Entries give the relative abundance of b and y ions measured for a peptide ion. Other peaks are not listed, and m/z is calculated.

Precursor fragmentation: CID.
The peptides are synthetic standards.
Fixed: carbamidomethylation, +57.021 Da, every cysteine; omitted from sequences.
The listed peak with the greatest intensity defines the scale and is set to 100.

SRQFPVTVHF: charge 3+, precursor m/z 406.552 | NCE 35
152.076=1 y2^2
166.086=82 y1
201.610=3 y3^2
244.140=2 b2
252.134=3 y4^2
260.137=8 b4^2
303.145=8 y2
308.664=49 b5^2
350.195=70 y6^2
358.198=100 b6^2
372.199=12 b3
402.214=1 y3
458.256=6 b8^2
487.758=8 y8^2
503.261=62 y4
519.267=43 b4
526.785=55 b9^2
565.809=1 y9^2
602.330=15 y5
699.382=17 y6
715.389=4 b6

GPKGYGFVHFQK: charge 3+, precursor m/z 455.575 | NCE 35
147.113=10 y1
155.081=8 b2
275.171=6 y2
280.153=63 y4^2
280.645=63 b6^2
283.176=13 b3
329.687=23 y5^2
340.198=54 b4
354.179=9 b7^2
403.221=11 y6^2
403.713=11 b8^2
422.240=69 y3
431.732=67 y7^2
472.243=37 b9^2
503.261=8 b5
513.264=11 y8^2
541.775=59 y9^2
545.777=27 b10^2
559.299=99 y4
560.283=61 b6
605.822=46 y10^2
609.806=100 b11^2
658.367=28 y5
707.351=72 b7
805.436=2 y6
806.420=38 b8
862.457=7 y7
943.478=4 b9
1025.520=1 y8
1082.542=1 y9
1090.547=1 b10

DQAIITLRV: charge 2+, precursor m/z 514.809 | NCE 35
244.093=17 b2
274.187=7 y2
301.205=1 y5^2
315.130=27 b3
387.271=7 y3
393.266=1 y7^2
428.214=38 b4
456.269=100 b8^2
488.319=23 y4
541.298=11 b5
601.403=69 y5
642.346=4 b6
714.487=19 y6
755.430=3 b7
785.524=25 y7
911.531=3 b8
913.583=1 y8

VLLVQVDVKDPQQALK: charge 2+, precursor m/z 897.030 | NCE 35
260.197=1 y2
326.244=6 b3
331.234=2 y3
425.312=8 b4
459.293=3 y4
464.267=1 y8^2
513.801=1 y9^2
553.371=7 b5
555.332=2 b10^2
571.314=4 y10^2
587.351=2 y5
620.848=3 y11^2
652.439=10 b6
684.404=100 y6
731.917=6 b13^2
734.412=16 y13^2
767.435=20 b14^2
767.466=20 b7
790.954=18 y14^2
799.431=27 y7
823.977=5 b15^2
847.496=6 y15^2
866.535=24 b8
927.526=23 y8
994.630=3 b9
1026.594=19 y9
1109.656=81 b10
1141.621=33 y10
1206.709=1 b11
1240.690=20 y11
1334.768=2 b12
1368.748=11 y12
1462.826=3 b13
1467.817=3 y13
1533.864=3 b14
1580.901=1 y14
1646.948=4 b15
1693.985=1 y15

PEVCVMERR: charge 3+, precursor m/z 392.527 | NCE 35
166.114=10 y2^2
175.119=5 y1
227.103=14 b2
230.635=1 y3^2
296.155=1 y4^2
326.171=2 b3
331.220=6 y2
345.689=2 y5^2
425.705=11 y6^2
460.263=1 y3
475.239=80 y7^2
486.202=2 b4
501.231=2 b8^2
539.760=100 y8^2
585.270=2 b5
591.303=1 y4
690.372=1 y5
716.311=1 b6
845.353=1 b7
850.402=1 y6

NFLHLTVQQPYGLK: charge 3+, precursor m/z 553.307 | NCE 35
159.113=1 y3^2
256.634=1 b4^2
260.197=1 y2
262.119=10 b2
289.171=9 y5^2
313.176=1 b5^2
317.218=5 y3
353.200=3 y6^2
363.700=5 b6^2
375.203=2 b3
413.235=6 b7^2
477.264=30 b8^2
480.282=3 y4
512.262=3 b4
517.287=4 y9^2
541.293=21 b9^2
573.830=2 y10^2
577.334=88 y5
589.819=1 b10^2
625.346=4 b5
642.359=7 y11^2
671.351=3 b11^2
698.901=100 y12^2
699.862=30 b12^2
705.393=47 y6
726.393=15 b6
756.404=12 b13^2
772.435=10 y13^2
825.462=19 b7
833.452=24 y7
932.520=3 y8
953.520=6 b8
1033.568=1 y9
1081.579=3 b9
1146.652=1 y10
1398.716=1 b12

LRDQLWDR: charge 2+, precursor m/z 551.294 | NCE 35
175.119=27 y1
257.143=1 b4^2
270.192=9 b2
290.146=3 y2
295.158=1 y4^2
359.188=1 y5^2
385.219=31 b3
406.724=1 b6^2
464.238=2 b7^2
476.225=11 y3
494.752=7 y7^2
513.278=6 b4
589.309=7 y4
626.362=15 b5
717.368=33 y5
812.441=18 b6
832.395=39 y6
927.468=100 b7